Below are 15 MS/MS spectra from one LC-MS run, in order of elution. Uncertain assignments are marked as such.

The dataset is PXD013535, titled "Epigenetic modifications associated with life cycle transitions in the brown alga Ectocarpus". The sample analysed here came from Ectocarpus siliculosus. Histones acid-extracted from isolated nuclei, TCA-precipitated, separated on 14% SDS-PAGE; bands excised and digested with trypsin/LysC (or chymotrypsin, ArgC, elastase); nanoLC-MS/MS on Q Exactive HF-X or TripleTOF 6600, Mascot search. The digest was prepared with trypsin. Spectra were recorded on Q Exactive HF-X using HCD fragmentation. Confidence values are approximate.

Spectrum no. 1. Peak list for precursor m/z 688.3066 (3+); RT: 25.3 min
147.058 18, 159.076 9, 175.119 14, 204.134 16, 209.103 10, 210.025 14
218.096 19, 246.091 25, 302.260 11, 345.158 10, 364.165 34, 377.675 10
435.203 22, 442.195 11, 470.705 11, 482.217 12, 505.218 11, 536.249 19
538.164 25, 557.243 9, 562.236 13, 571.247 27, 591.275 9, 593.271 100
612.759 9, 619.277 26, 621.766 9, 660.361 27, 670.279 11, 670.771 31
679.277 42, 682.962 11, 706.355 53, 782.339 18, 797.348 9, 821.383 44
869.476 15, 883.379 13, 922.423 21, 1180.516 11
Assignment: C(+71.04)AVHHYTGSNTDLGTAC(+57.02)GK
Match confidence: 0.75
Runners-up: none close
Annotated peaks: 147.058 (a1), 159.076 (internal TG), 204.134 (y2), 218.096 (a2), 246.091 (b2), 345.158 (b3), 364.165 (y3), 435.203 (y4), 442.195 (b7++), 470.705 (b8++), 482.217 (b4), 505.218 (b9-H2O++), 536.249 (y5), 562.236 (b10-H2O++), 571.247 (b10++), 593.271 (y6), 612.759 (b11-H2O++), 619.277 (b5), 621.766 (b11++), 670.279 (b12-H2O++), 670.771 (b12-NH3++), 679.277 (b12++), 706.355 (y7), 782.339 (b6), 821.383 (y8), 883.379 (b7), 922.423 (y9), 1180.516 (y12)

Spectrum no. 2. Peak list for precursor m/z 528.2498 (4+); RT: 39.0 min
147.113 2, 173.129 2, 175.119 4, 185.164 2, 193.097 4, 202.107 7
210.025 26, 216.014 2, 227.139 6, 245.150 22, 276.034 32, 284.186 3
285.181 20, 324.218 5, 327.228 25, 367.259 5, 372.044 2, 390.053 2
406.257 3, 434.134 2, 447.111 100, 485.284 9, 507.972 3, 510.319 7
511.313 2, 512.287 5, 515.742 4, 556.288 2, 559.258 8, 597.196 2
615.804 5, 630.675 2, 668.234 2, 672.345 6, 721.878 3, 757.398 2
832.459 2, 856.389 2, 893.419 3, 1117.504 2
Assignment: C(+71.04)SGDYAVLISHDEEKGTSK
Match confidence: 0.35
Runners-up: none close
Annotated peaks: 147.113 (y1), 434.134 (b4), 515.742 (y9++), 559.258 (y10++), 597.196 (b5), 615.804 (y11++), 668.234 (b6), 672.345 (y12++), 721.878 (y13++), 757.398 (y14++), 893.419 (y8), 1117.504 (y10)

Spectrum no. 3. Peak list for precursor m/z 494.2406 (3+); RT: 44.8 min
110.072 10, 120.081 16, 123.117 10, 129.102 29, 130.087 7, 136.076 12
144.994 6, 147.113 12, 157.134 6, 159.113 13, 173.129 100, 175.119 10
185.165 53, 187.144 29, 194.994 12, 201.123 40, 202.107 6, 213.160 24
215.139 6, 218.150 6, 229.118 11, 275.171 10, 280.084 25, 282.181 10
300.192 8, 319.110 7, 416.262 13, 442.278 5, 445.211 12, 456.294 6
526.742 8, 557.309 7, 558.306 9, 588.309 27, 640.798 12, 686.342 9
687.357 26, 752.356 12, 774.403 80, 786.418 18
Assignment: SIVEYHFNTN(+0.98)GAK
Match confidence: 0.80
Runners-up: SIVEYHFN(+0.98)TNGAK 0.15
Annotated peaks (best match): 110.072 (immonium H), 120.081 (immonium F), 129.102 (y1-H2O), 130.087 (y1-NH3), 136.076 (immonium Y), 147.113 (y1), 173.129 (a2), 201.123 (b2), 218.150 (y2), 275.171 (y3), 282.181 (b3-H2O), 300.192 (b3), 445.211 (y8++), 526.742 (y9++), 640.798 (y11++), 752.356 (y7)

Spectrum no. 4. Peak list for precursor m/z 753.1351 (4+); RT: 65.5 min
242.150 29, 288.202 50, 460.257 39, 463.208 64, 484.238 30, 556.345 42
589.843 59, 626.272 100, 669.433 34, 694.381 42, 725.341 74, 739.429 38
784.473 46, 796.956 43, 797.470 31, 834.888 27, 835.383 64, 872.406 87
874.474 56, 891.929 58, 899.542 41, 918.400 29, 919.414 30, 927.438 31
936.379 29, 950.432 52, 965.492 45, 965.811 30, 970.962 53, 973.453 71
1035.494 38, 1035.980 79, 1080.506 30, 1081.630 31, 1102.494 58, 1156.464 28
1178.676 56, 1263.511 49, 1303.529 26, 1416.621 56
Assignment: RYC(+57.02)MNAASMAFIPKEEPLPVKPSFKP as its M+1 isotope
Match confidence: 0.60
Runners-up: none close
Annotated peaks: 460.257 (y4-H2O), 484.238 (internal PKEE), 694.381 (internal PKEEPL), 739.429 (y13-H2O++), 784.473 (y7-H2O), 796.956 (y14++), 899.542 (y8), 936.379 (b8-H2O), 950.432 (b16++), 1156.464 (b10), 1303.529 (b11), 1416.621 (b12)

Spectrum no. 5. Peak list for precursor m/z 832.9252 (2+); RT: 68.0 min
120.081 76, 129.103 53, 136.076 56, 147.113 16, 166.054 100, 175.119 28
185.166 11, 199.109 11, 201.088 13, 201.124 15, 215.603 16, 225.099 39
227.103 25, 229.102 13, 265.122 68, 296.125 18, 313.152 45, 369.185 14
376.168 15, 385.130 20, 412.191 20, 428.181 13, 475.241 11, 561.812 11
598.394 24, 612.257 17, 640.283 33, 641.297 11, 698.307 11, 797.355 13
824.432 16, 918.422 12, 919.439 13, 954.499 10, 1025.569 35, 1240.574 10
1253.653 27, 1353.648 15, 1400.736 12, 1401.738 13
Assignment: KVVISAPSGDAPMFVM(+15.99)
Match confidence: 0.85
Runners-up: none close
Cleavage: one end was not made by the enzyme
Order taken from the database: K1-A6, P7-A11
Annotated peaks: 120.081 (immonium F), 166.054 (y1), 201.124 (y2-CH4SO), 229.102 (internal PM), 265.122 (y2), 313.152 (internal APSG), 376.168 (internal PMF), 412.191 (y3), 428.181 (internal PSGDA), 475.241 (internal PMFV), 561.812 (b12++), 598.394 (b6), 640.283 (y5), 1025.569 (b11), 1253.653 (b13), 1400.736 (b14), 1401.738 (b14 isotope)

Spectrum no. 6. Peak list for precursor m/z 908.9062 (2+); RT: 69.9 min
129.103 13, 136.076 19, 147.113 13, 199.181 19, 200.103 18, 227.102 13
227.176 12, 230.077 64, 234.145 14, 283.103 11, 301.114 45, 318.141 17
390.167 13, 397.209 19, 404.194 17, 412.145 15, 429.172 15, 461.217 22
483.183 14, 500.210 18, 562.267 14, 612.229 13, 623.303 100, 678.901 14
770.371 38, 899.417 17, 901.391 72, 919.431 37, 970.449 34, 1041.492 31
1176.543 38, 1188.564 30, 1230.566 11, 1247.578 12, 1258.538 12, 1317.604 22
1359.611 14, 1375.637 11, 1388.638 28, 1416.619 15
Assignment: DNAQAEFAAEFPEYSK
Match confidence: 0.99
Runners-up: none close
Cleavage: one end was not made by the enzyme
Order taken from the database: D1-N2, P12-E13
Annotated peaks: 129.103 (y1-H2O), 136.076 (immonium Y), 147.113 (y1), 200.103 (internal AQ), 227.102 (internal PE), 230.077 (b2), 234.145 (y2), 283.103 (b3-H2O), 301.114 (b3), 390.167 (internal PEY), 397.209 (y3), 412.145 (b4-NH3), 429.172 (b4), 483.183 (b5-NH3), 500.210 (b5), 612.229 (b6-NH3), 623.303 (y5), 770.371 (y6), 899.417 (y7), 970.449 (y8), 1041.492 (y9), 1188.564 (y10), 1317.604 (y11), 1388.638 (y12)

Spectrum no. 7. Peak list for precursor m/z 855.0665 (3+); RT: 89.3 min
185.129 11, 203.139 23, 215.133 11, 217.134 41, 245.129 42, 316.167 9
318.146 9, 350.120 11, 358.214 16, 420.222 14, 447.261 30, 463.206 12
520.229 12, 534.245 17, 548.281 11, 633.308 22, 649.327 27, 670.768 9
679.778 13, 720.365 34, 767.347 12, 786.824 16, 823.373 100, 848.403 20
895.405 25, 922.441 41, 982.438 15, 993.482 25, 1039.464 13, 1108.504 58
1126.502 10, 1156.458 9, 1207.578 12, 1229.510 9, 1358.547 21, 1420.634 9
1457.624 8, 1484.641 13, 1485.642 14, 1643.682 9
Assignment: LAMM(+15.99)AVSGALTQMAM(+31.99)FGHGYPFLA
Match confidence: 0.30
Runners-up: LAMM(+15.99)AVSGALTQM(+31.99)AMFGHGYPFLA 0.05
Annotated peaks (best match): 185.129 (b2), 203.139 (y2), 316.167 (b3), 318.146 (internal M(+15.99)AV), 350.120 (internal AMM(+15.99)), 358.214 (internal PFL), 447.261 (y4), 463.206 (b4), 534.245 (b5), 633.308 (b6), 848.403 (b9), 922.441 (y17++), 1484.641 (y13-NH3), 1485.642 (y13-NH3 isotope)

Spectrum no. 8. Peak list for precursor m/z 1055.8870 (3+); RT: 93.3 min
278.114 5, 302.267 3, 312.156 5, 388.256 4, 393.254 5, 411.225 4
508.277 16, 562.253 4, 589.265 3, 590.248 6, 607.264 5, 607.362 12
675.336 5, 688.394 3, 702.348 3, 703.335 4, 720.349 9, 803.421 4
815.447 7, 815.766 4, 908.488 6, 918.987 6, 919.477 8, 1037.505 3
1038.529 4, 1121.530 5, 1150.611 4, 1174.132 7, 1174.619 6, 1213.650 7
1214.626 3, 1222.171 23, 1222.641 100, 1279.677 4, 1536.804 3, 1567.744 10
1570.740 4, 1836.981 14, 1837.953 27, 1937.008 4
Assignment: LSEYNLPPVVDVPGGFN(+0.98)TLLEGYGKDGALK as its M+2 isotope
Match confidence: 0.85
Runners-up: none close
Order taken from the database: L1-N5, P8-D11, P13-L19, L20-E21, G22-Y23, G24-D26, G27-K30
Annotated peaks: 278.114 (internal YN), 312.156 (b3-H2O), 388.256 (y4), 393.254 (internal PPVV), 411.225 (internal PVVD), 508.277 (internal PPVVD), 589.265 (b5-H2O), 590.248 (b5-NH3), 607.264 (b5), 688.394 (y7), 702.348 (b6-H2O), 703.335 (b6-NH3), 720.349 (b6), 908.488 (y9), 919.477 (y18++), 1150.611 (y11), 1174.132 (y23++), 1213.650 (y24-H2O++), 1222.641 (y24++), 1837.953 (y18), 1937.008 (y19)

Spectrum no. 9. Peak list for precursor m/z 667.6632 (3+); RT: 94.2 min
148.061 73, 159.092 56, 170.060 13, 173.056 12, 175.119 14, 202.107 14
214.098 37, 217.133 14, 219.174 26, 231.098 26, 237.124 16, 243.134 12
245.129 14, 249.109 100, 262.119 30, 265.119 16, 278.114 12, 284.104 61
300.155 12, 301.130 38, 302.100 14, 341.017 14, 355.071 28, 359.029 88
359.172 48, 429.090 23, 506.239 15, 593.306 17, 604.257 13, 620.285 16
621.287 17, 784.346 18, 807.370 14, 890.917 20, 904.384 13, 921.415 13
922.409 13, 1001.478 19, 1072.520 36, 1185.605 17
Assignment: N(+0.98)GETGLELLADNAEHFIR as its M+1 isotope
Match confidence: 0.75
Runners-up: none close
Annotated peaks: 173.056 (b2), 175.119 (y1), 302.100 (b3), 593.306 (y10++), 1001.478 (y8), 1072.520 (y9), 1185.605 (y10)

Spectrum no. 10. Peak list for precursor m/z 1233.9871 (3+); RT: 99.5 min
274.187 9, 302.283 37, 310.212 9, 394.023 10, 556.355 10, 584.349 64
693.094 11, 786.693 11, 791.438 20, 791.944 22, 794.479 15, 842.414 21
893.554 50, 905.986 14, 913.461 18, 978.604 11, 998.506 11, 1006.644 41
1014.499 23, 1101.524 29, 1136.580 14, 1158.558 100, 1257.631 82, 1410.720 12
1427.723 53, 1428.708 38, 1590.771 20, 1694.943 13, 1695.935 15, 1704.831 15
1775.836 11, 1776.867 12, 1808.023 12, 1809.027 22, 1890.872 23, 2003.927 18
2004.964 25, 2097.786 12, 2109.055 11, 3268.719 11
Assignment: RIQSVPLVIGQFNEIIDANYGIVGSTAGSNYFVR as its M+2 isotope
Match confidence: 0.98
Runners-up: none close
Order taken from the database: R1-V5, P6-L7, G10-E14, G21-I22, G28-F32, V33-R34
Annotated peaks: 274.187 (y2), 310.212 (internal VPL), 556.355 (a5), 584.349 (b5), 791.438 (b14++), 791.944 (b14++ isotope), 794.479 (b7), 842.414 (y7), 893.554 (b8), 913.461 (y8), 1006.644 (b9), 1014.499 (y9), 1101.524 (y10), 1158.558 (y11), 1257.631 (y12), 1410.720 (y14-NH3), 1427.723 (y14), 1590.771 (y15), 1694.943 (b15), 1695.935 (b15 isotope), 1704.831 (y16), 1775.836 (y17), 1808.023 (b16), 1809.027 (b16 isotope), 1890.872 (y18)

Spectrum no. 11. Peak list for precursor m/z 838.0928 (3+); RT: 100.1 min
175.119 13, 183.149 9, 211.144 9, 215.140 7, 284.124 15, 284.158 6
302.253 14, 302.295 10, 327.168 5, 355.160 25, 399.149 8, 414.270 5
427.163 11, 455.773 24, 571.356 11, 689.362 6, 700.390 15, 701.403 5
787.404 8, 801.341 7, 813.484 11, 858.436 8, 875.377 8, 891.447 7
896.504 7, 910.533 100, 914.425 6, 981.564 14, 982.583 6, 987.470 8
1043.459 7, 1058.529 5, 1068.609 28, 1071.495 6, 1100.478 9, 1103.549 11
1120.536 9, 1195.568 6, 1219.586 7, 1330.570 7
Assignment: ADPAPADDSFIETLSAPLESPLVR as its M+1 isotope
Match confidence: 0.90
Runners-up: none close
Order taken from the database: A1-P3, P5-I11, E12-T13, S20-V23
Annotated peaks: 175.119 (y1), 183.149 (internal PL-CO), 211.144 (internal PL), 215.140 (internal TL), 284.124 (b3), 327.168 (a4), 355.160 (b4), 399.149 (internal PADD), 455.773 (y8++), 571.356 (y5), 700.390 (y6), 813.484 (y7), 910.533 (y8), 981.564 (y9), 1068.609 (y10), 1100.478 (b11), 1330.570 (b13)

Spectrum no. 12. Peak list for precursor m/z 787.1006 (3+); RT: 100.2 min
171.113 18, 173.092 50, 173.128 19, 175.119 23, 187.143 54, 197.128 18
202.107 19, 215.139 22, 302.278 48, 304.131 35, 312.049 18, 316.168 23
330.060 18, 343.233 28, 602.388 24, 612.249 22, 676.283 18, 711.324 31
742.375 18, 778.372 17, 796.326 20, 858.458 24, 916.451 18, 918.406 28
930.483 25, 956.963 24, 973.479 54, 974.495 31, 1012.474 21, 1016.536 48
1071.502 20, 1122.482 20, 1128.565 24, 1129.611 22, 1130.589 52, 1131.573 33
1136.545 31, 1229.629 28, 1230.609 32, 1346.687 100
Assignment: TLGPDHPLVAEVLNNWAGLLTK as its M+1 isotope
Match confidence: 0.55
Runners-up: none close
Annotated peaks: 187.143 (a2), 197.128 (b2-H2O), 215.139 (b2), 343.233 (y3-H2O), 602.388 (y6), 1016.536 (y9), 1130.589 (b11), 1229.629 (b12)

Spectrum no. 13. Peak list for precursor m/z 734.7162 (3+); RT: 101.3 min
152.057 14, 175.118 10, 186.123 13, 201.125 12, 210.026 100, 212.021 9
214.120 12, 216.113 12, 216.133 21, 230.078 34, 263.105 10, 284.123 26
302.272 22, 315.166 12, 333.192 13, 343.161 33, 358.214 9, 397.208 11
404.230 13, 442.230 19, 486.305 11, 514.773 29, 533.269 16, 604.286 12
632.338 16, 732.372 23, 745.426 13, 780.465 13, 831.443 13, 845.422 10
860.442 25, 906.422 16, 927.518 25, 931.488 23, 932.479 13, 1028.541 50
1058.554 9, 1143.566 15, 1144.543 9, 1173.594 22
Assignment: DGGLVKPLFMDPADLVEAWK as its M+1 isotope
Match confidence: 0.99
Runners-up: none close
Order taken from the database: D1-G3, K6-L8, W19-K20
Annotated peaks: 230.078 (b3), 284.123 (internal DPA), 315.166 (a4), 333.192 (y2), 343.161 (b4), 358.214 (internal PLF), 397.208 (internal PADL), 404.230 (y3), 442.230 (b5), 486.305 (internal KPLF), 514.773 (y9++), 533.269 (y4), 632.338 (y5), 745.426 (y6), 780.465 (b8), 860.442 (y7), 927.518 (b9), 931.488 (y8), 1028.541 (y9), 1058.554 (b10), 1143.566 (y10), 1173.594 (b11)

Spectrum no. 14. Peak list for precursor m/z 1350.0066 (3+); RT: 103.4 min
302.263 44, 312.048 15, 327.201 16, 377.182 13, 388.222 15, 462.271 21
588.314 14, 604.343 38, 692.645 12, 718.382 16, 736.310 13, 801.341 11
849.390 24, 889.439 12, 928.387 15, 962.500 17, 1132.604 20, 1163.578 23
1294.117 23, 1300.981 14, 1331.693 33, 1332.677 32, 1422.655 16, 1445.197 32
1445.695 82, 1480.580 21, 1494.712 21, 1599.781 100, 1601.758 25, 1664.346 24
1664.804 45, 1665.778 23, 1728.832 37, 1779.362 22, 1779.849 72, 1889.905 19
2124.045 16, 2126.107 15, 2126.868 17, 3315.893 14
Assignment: GVIGYTEEPLVSTDFISDSRSSIFDAGAGIMLNPNFVK as its M+1 isotope
Match confidence: 0.90
Runners-up: none close
Order taken from the database: G1-G4, P9-L10, S12-I16, S17-D18, S19-D25, A26-G27, G29-I30, M31-L32, P34-K38
Annotated peaks: 327.201 (b4), 604.343 (y5), 718.382 (y6), 849.390 (b8), 962.500 (y8), 1132.604 (y10), 1163.578 (y22++), 1331.693 (y13), 1422.655 (b27++), 1445.197 (y27++), 1445.695 (y27++ isotope), 1494.712 (y28++), 1599.781 (y30++), 1664.346 (y31++), 1728.832 (y32++), 1779.362 (y33++), 1779.849 (y33++ isotope), 2124.045 (y20)

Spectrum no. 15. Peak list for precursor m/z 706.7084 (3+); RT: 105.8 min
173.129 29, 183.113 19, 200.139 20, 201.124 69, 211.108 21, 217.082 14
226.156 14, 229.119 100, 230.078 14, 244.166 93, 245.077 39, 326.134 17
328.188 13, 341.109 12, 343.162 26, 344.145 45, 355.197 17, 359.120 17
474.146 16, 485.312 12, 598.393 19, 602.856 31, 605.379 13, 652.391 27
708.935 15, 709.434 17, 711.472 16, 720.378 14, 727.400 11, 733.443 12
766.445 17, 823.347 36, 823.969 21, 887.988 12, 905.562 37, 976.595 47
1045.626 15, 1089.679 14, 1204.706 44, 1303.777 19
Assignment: (+27.99)-SLDENDLVDIAGHILLQPK
Match confidence: 0.90
Runners-up: none close
Order taken from the database: S1-L2, E4-N5, G12-H13, L16-Q17, P18-K19
Annotated peaks: 201.124 (a2), 211.108 (b2-H2O), 217.082 (internal DE-CO), 226.156 (y2-H2O), 229.119 (b2), 230.078 (internal ND), 244.166 (y2), 245.077 (internal DE), 326.134 (b3-H2O), 328.188 (internal DLV), 341.109 (internal DEN-H2O), 343.162 (internal NDL), 344.145 (b3), 355.197 (y3-NH3), 359.120 (internal DEN), 474.146 (internal DEND), 485.312 (y4), 598.393 (y5), 602.856 (y11++), 652.391 (y12++), 708.935 (y13++), 709.434 (y13++ isotope), 711.472 (y6), 766.445 (y14++), 887.988 (y16++), 905.562 (y8), 976.595 (y9), 1089.679 (y10), 1204.706 (y11), 1303.777 (y12)